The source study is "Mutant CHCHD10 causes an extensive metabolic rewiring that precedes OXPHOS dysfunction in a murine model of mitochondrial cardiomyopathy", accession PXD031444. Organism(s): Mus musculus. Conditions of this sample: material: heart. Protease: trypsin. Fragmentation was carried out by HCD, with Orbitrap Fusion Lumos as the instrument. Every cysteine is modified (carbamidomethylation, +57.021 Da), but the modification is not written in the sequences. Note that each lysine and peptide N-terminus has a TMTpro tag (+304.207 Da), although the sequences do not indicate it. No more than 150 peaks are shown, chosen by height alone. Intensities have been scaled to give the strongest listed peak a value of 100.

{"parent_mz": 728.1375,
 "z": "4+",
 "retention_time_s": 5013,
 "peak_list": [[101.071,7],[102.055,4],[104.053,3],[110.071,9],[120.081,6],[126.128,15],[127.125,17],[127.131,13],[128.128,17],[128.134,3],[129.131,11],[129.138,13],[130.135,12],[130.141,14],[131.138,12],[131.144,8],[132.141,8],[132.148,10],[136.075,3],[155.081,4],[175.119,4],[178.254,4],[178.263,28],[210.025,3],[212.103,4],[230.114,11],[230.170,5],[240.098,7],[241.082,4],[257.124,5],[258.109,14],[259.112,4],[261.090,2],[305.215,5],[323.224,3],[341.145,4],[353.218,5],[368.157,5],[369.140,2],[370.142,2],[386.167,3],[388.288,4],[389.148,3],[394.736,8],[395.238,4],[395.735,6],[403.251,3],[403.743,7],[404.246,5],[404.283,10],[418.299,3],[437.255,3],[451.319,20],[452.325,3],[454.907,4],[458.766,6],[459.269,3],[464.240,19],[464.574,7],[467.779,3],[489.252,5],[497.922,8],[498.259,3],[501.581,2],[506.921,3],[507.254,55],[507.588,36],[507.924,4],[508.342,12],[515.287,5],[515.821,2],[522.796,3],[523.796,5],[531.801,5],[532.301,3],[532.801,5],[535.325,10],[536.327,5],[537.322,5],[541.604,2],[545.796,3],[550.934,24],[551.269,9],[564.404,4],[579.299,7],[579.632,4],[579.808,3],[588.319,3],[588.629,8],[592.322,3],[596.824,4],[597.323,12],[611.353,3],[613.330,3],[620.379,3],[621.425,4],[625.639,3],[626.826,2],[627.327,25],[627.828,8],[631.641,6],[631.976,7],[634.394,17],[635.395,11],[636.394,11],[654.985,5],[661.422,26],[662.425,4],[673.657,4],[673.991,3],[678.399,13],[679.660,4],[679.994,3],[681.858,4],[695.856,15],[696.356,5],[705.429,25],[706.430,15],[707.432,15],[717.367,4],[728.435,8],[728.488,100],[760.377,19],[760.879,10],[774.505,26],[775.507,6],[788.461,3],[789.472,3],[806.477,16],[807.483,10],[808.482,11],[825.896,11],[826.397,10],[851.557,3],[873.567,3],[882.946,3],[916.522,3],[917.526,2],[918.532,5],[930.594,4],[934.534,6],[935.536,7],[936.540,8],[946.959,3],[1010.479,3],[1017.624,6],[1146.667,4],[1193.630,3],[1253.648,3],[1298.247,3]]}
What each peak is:
- y1 +K, 451.319
- y2 +L, 564.404
- y3 +N[-17.0265], 661.422
- y4 +I, 774.505
- y5 +V, 873.567
- y6 +G, 930.594
- y7 +S, 1017.624
- y8 +E, 1146.667
- y19 4+, 626.826
- b6 2+, 489.252
- b7 2+ +L, 545.796
- b8 +Y, 1253.648
- b8 2+, 627.327
- b9 2+ +H, 695.856
- b9 3+, 464.240
- b10 2+ +E, 760.377
- b10 3+, 507.254
- b11 2+ +M, 825.896
- b11 3+, 550.934
- b12 3+ +I, 588.629
- b13 2+ +E, 946.959
- b13 3+, 631.641
- b15 3+ +SG, 679.660
- b15-NH3 2+, 1010.479
- int(EM), 261.090
- Imm-E, 102.055
- Imm-M, 104.053
- Imm-H, 110.071
- Imm-Y, 136.075
- tag ion, 305.215
- reporter ion, 126.128
- reporter ion, 127.125
- reporter ion, 127.131
- reporter ion, 128.128
- reporter ion, 128.134
- reporter ion, 129.131
- reporter ion, 129.138
- reporter ion, 130.135
- reporter ion, 130.141
- reporter ion, 131.138
- reporter ion, 131.144
- reporter ion, 132.141
- reporter ion, 132.148
- y1 isotope, 452.325
- b9 3+ isotope, 464.574
- b10 3+ isotope, 507.588
- b10 3+ 2nd isotope, 507.924
- b11 3+ isotope, 551.269
- b8 2+ isotope, 627.828
- b13 3+ isotope, 631.976
- y3 isotope, 662.425
- b15 3+ isotope, 679.994
- b9 2+ isotope, 696.356
- b10 2+ isotope, 760.879
- y4 isotope, 775.507
- b11 2+ isotope, 826.397
Peptide candidates:
- TREGNDLYHEMIESGVIN[-17.0265]LK [leaning]